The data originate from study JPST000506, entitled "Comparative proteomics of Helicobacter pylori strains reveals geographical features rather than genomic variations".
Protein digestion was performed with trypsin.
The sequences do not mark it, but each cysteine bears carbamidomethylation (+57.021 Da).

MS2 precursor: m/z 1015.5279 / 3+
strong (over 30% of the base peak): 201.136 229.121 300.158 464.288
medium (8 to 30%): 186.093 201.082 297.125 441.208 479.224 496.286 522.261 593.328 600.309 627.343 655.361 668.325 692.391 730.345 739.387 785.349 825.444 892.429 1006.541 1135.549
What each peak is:
- b2, 229.12
- b3, 300.16
- y4, 464.29
- y5, 593.33
- y6, 692.39
- y9, 1006.54
- y10, 1135.55
ID: DIAVLTGGQVISEELGLTLENAEVEFLGK
Certainty: 45%
Next best: DIAILTGGQVISEELGLSLENAEVEFLGK, 45%
Observed mass: 3043.562 Da